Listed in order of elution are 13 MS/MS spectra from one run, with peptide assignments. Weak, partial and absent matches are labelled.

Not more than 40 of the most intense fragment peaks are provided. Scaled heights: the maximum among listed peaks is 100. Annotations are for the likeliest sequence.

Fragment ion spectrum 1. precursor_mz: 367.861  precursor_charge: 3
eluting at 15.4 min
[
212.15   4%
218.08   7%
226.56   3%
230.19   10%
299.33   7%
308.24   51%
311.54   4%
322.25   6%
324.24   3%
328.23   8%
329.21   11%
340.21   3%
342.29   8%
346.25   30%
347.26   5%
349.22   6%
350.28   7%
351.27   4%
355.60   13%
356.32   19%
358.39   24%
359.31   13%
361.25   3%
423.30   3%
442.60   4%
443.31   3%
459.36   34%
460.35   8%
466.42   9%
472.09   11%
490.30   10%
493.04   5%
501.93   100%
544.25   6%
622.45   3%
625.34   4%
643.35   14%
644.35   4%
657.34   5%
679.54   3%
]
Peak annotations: 501.93 -> y9²⁺ | 308.24 -> b3 | 459.36 -> y4 | 346.25 -> y3 | 643.35 -> b6 | 329.21 -> y3-NH3 | 230.19 -> y4²⁺ | 466.42 -> y8²⁺ | 328.23 -> y3-H2O | 460.35 -> y4+i | 322.25 -> b6²⁺ | 625.34 -> b6-H2O | 644.35 -> b6+i | 212.15 -> b4²⁺ | 340.21 -> y6²⁺ | 679.54 -> y6 | 423.30 -> b4 | 622.45 -> y5
Assignment: VAHN(deam)GYLQAK (prob. 98%)
Bonds covered: 7 of 9

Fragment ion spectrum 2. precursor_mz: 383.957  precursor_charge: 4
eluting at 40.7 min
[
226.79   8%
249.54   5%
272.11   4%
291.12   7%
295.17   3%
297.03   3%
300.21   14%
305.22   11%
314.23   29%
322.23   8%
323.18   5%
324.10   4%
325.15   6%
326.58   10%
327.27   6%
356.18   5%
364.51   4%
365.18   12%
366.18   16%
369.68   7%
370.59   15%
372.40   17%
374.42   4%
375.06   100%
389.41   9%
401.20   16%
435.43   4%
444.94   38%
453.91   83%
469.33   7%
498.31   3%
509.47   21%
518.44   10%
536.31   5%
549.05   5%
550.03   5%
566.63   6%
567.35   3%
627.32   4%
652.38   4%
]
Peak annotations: 453.91 -> y7²⁺ | 444.94 -> y7-H2O²⁺ | 314.23 -> b5²⁺ | 509.47 -> y8-H2O²⁺ | 401.20 -> b3 | 305.22 -> y2-NH3 or b5-H2O²⁺ | 518.44 -> y8²⁺ | 389.41 -> y6²⁺ | 322.23 -> y2 | 536.31 -> y4 | 272.11 -> b2 | 627.32 -> b5 | 498.31 -> b4
Assignment: N(deam)REPEEIKTIFR (prob. 98%)
Bonds covered: 7 of 11

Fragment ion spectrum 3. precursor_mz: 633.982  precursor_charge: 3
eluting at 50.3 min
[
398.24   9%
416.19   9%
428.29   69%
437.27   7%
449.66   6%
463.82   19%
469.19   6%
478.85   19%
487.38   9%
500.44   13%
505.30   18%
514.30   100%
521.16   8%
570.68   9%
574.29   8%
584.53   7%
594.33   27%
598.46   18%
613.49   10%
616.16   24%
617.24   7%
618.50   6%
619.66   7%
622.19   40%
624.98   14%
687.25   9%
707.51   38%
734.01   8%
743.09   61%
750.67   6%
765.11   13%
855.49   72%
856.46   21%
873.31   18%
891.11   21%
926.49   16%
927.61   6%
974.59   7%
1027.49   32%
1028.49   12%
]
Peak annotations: 514.30 -> b12²⁺ | 855.49 -> b19²⁺ | 743.09 -> b17²⁺ | 707.51 -> b16²⁺ | 1027.49 -> b12 | 891.11 -> b20²⁺ | 463.82 -> b11²⁺ | 505.30 -> b12-H2O²⁺ | 873.31 -> y9 | 598.46 -> b14²⁺ | 926.49 -> b11 | 624.98 -> b15-H2O²⁺ | 1028.49 -> b12+i | 398.24 -> y4-H2O | 687.25 -> y7-H2O | 487.38 -> y5 | 416.19 -> y4 | 734.01 -> b17-H2O²⁺ | 974.59 -> y10 | 469.19 -> y5-H2O | 927.61 -> b11+i
Assignment: AGGHSFGGVGVTPAAFAPQAT (prob. 90%)
Bonds covered: 7 of 20

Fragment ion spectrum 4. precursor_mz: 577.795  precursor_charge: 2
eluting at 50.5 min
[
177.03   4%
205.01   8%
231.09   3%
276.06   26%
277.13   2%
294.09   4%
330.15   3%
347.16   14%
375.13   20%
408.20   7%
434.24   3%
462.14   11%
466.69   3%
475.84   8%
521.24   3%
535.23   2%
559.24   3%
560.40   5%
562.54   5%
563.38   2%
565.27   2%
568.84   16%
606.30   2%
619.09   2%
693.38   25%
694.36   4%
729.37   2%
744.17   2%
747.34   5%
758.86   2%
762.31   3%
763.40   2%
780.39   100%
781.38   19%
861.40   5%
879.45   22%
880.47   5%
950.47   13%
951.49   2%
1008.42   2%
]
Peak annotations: 780.39 -> y7 | 276.06 -> b3 | 693.38 -> y6 | 879.45 -> y8 | 375.13 -> b4 | 781.38 -> y7+i | 568.84 -> parent-H2O²⁺ | 347.16 -> a4 or y6²⁺ | 950.47 -> y9 | 462.14 -> b5 | 475.84 -> y9²⁺ | 205.01 -> b2 | 408.20 -> y3 | 747.34 -> b8 | 880.47 -> y8+i | 294.09 -> y2 | 694.36 -> y6+i | 177.03 -> a2 | 434.24 -> a5 | 521.24 -> y4 | 559.24 -> b6-H2O | 466.69 -> y9-H2O²⁺ | 762.31 -> y7-H2O | 951.49 -> y9+i | 1008.42 -> b10 | 729.37 -> b8-H2O
Assignment: GFAVSN(deam)GINFK (prob. 98%)
Bonds covered: 8 of 10

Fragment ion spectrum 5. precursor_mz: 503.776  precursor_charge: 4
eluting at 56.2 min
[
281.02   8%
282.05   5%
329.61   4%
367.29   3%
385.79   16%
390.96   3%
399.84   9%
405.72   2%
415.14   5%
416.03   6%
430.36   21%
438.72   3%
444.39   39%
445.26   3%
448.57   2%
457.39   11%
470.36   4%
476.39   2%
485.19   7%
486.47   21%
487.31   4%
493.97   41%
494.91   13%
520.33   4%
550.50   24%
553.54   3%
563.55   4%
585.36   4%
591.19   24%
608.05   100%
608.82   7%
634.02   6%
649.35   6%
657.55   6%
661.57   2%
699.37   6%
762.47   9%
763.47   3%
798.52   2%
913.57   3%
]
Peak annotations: 608.05 -> y11²⁺ | 493.97 -> y9²⁺ | 444.39 -> y8²⁺ | 591.19 -> y16³⁺ | 550.50 -> y10²⁺ | 457.39 -> b8²⁺ | 399.84 -> b7²⁺ or y11-H2O³⁺ | 563.55 -> b10²⁺ | 585.36 -> b5 | 470.36 -> b4 | 913.57 -> b8 | 798.52 -> b7
Assignment: IKLN(deam)DNVDIVGMRPEIGK (prob. 85%)
Bonds covered: 7 of 17

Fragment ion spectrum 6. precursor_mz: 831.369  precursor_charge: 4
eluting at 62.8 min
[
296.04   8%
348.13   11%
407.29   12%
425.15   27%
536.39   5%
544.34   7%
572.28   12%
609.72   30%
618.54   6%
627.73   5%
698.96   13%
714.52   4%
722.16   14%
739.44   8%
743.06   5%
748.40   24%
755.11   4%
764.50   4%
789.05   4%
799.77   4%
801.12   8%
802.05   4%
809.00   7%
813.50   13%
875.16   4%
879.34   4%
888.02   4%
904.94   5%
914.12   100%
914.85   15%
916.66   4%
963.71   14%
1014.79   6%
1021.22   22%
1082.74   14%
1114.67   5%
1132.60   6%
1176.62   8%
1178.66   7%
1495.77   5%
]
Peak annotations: 914.12 -> y16²⁺ | 609.72 -> y16³⁺ | 748.40 -> b12²⁺ | 1021.22 -> y18²⁺ | 963.71 -> y17²⁺ | 698.96 -> b11²⁺ | 739.44 -> b12-H2O²⁺ | 801.12 -> y14²⁺ | 1132.60 -> y10-H2O | 743.06 -> y19³⁺
Assignment: EKELDYDDSWDVPESISYSSAYTEIDHK isolated at M+1 (prob. 60%)

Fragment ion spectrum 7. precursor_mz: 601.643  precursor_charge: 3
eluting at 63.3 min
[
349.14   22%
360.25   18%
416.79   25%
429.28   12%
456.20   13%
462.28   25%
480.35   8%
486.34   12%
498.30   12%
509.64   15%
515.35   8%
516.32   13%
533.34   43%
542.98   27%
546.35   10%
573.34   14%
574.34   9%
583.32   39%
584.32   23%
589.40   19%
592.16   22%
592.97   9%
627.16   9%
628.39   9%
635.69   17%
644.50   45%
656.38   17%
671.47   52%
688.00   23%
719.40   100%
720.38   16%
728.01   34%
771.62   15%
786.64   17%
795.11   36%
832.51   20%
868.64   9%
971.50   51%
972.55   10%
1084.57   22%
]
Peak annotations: 719.40 -> y6 | 671.47 -> b13²⁺ | 971.50 -> b10 | 644.50 -> y12²⁺ | 533.34 -> y5 | 795.11 -> y15²⁺ | 728.01 -> b14²⁺ | 542.98 -> b11²⁺ | 416.79 -> y7²⁺ | 462.28 -> y4 | 688.00 -> y13²⁺ | 1084.57 -> b11 | 349.14 -> y3 | 832.51 -> y7 | 360.25 -> y6²⁺ | 720.38 -> y6+i | 509.64 -> y9²⁺ | 771.62 -> b15²⁺ | 516.32 -> b5 | 498.30 -> b5-H2O | 486.34 -> b10²⁺ | 429.28 -> b4 | 972.55 -> b10+i | 515.35 -> y5-H2O
Assignment: ITITSPN(deam)GGEIWAISDK (prob. 90%)
Bonds covered: 10 of 16

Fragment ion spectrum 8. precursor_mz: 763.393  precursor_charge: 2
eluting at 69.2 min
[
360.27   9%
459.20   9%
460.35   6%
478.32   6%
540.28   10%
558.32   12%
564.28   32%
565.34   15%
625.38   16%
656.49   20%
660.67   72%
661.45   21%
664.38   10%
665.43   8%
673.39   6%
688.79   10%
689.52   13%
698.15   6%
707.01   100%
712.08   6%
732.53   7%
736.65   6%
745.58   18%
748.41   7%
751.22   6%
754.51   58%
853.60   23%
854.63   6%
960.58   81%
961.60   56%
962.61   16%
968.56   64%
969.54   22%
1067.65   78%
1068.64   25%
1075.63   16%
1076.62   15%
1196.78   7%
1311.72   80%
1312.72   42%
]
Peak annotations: 707.01 -> y12²⁺ | 1311.72 -> y11 | 1067.65 -> y9 | 968.56 -> y8 | 1312.72 -> y11+i | 1068.64 -> y9+i | 853.60 -> y7 | 969.54 -> y8+i | 656.49 -> y11²⁺ | 625.38 -> y5 | 558.32 -> b5 | 540.28 -> b5-H2O | 459.20 -> b4 | 1196.78 -> y10 | 854.63 -> y7+i | 673.39 -> b6 | 478.32 -> y4 | 698.15 -> y12-H2O²⁺
Assignment: ITN(deam)EVDVEFFALK (prob. 98%)
Bonds covered: 8 of 12

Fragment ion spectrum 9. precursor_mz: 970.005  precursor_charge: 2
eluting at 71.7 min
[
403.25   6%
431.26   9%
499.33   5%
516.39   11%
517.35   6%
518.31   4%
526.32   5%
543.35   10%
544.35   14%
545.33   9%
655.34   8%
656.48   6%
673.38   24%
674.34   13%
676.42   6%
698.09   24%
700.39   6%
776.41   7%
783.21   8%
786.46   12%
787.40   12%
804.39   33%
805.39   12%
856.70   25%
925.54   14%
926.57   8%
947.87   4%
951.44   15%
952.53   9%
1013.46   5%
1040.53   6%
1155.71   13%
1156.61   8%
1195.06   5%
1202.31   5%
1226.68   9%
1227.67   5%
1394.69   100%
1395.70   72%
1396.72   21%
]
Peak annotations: 1394.69 -> y13 | 1395.70 -> y13+i | 856.70 -> y16²⁺ | 698.09 -> y13²⁺ | 925.54 -> y8 | 544.35 -> b5 | 1155.71 -> y10 | 516.39 -> a5 | 431.26 -> b4 | 1226.68 -> y11 | 783.21 -> y15²⁺ | 1156.61 -> y10+i | 926.57 -> y8+i | 1040.53 -> y9 | 403.25 -> a4 | 1227.67 -> y11+i | 1013.46 -> b10 | 526.32 -> b5-H2O
Assignment: ILFGLPAADDPTFYGNVK isolated at M+1 (prob. 90%)
Bonds covered: 8 of 17

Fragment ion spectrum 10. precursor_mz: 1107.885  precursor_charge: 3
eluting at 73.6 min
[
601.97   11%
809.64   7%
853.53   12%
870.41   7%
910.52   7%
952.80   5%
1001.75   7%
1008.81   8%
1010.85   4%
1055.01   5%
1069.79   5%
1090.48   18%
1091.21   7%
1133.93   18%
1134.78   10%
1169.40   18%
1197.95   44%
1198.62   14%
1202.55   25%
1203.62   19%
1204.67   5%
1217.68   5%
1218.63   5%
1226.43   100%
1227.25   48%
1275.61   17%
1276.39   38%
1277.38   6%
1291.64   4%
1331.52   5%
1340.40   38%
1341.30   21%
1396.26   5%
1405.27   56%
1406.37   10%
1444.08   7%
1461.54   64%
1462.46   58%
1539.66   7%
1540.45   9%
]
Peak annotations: 1226.43 -> y24²⁺ | 1461.54 -> y28²⁺ | 1405.27 -> y27²⁺ | 1197.95 -> y23²⁺ | 1276.39 -> y25²⁺ | 1340.40 -> y26²⁺ | 1202.55 -> y11 | 1203.62 -> y11+i | 1169.40 -> y22²⁺ | 1133.93 -> y21²⁺ | 1090.48 -> y20²⁺ | 853.53 -> b8-NH3 | 601.97 -> y11²⁺ or y17³⁺ | 910.52 -> b9-NH3 | 1539.66 -> y30²⁺ | 870.41 -> b8 | 952.80 -> y18²⁺ | 1396.26 -> y27-H2O²⁺ | 1217.68 -> y24-H2O²⁺ | 1010.85 -> b20²⁺
Assignment: NEGVLEEVGGASYLTALTN(deam)TVPTAANVSHYSR (prob. 40%) or NEGVLEEVGGASYLTALTNTVPTAANVSHYSR isolated at M+1 (prob. 25%) or NEGVLEEVGGASYLTALTNTVPTAAN(deam)VSHYSR (prob. 25%)

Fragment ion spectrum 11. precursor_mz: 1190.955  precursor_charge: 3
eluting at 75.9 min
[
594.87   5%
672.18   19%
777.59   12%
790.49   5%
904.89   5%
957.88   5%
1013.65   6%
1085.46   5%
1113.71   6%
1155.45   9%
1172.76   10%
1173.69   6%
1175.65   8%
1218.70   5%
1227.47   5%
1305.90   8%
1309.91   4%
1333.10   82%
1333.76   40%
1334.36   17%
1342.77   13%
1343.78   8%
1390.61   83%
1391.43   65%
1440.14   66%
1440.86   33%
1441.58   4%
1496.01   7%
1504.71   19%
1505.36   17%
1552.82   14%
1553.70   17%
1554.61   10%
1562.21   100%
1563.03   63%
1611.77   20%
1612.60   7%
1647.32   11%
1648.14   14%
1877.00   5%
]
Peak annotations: 1562.21 -> y28²⁺ or b28²⁺ | 1390.61 -> y25²⁺ | 1333.10 -> y24²⁺ | 1440.14 -> y26²⁺ | 1611.77 -> y29²⁺ | 1504.71 -> y27²⁺ | 672.18 -> y12²⁺ | 1553.70 -> y28-NH3²⁺ or b28-NH3²⁺ | 1648.14 -> b30²⁺ | 1552.82 -> y14 | 1342.77 -> y12 | 1647.32 -> y30²⁺ | 1113.71 -> y20²⁺ | 957.88 -> y17²⁺ | 594.87 -> y10²⁺ | 790.49 -> b7
Assignment: FEAVDEVDPDIIALQFLTPIPGSPIWEEATKK isolated at M+2 (prob. 50%) or FEAVDEVDPDIIALQ(deam)FLTPIPGSPIWEEATKK isolated at M+1 (prob. 35%)

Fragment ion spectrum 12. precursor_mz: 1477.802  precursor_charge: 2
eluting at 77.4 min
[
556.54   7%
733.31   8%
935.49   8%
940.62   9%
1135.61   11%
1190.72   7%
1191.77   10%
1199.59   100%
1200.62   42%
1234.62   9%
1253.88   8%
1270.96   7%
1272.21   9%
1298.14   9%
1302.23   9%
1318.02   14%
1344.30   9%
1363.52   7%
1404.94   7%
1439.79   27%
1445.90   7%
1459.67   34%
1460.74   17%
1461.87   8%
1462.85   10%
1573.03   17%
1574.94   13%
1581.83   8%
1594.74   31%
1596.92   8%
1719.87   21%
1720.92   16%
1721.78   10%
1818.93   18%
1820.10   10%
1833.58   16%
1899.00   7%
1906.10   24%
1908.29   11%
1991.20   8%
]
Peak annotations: 1199.59 -> y22²⁺ | 1459.67 -> y13 | 1906.10 -> y17 | 1719.87 -> y15 | 1818.93 -> y16 | 1460.74 -> y13+i | 1720.92 -> y15+i | 1820.10 -> y16+i | 1234.62 -> y23²⁺ | 733.31 -> b8-NH3 | 1991.20 -> b20-NH3
Assignment: LGANEAPPAIISVFLGDQLTQILDTVEK isolated at M+2 (prob. 60%) or LGAN(deam)EAPPAIISVFLGDQLTQILDTVEK isolated at M+1 (prob. 25%)

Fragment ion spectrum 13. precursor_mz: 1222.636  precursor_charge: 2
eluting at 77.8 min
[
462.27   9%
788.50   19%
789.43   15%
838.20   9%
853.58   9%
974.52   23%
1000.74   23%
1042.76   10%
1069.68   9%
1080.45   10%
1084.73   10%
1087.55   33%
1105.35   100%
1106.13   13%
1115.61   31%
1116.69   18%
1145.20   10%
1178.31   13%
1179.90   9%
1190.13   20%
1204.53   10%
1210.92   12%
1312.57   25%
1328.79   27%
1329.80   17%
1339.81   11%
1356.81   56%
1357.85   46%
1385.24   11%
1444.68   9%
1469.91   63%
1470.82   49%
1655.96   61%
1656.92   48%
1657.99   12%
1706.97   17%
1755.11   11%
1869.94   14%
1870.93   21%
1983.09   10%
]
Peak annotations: 1105.35 -> y18²⁺ | 1469.91 -> y12 | 1655.96 -> y13 | 1356.81 -> y11 | 1470.82 -> y12+i | 1656.92 -> y13+i | 1357.85 -> y11+i | 1087.55 -> b9 | 1115.61 -> y9 | 1328.79 -> b11 | 974.52 -> b8 | 1000.74 -> y8 | 788.50 -> b7 | 1116.69 -> y9+i | 1329.80 -> b11+i | 1869.94 -> y15 | 1755.11 -> y14 | 1339.81 -> y11-NH3 | 462.27 -> y4 | 1069.68 -> b9-H2O
Assignment: FSPIEDVWLQLDYVYLLMAK isolated at M+1 (prob. 50%) or FSPIEDVWLQ(deam)LDYVYLLMAK (prob. 40%)

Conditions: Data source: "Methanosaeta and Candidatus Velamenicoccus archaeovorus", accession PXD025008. The sample: run type: fraction series; organism: Methanosaeta and Candidatus Velamenicoccus archaeovorus (enrichment culture); material: cells; medium: methanogenic medium with limonene as carbon source; extract: 10 000 S pellet (10kS cells); fraction: gel slice 01. Cleaved with trypsin. Acquisition: CID on LTQ Orbitrap Velos. Fragment masses are of low resolution, good to about 0.5 m/z.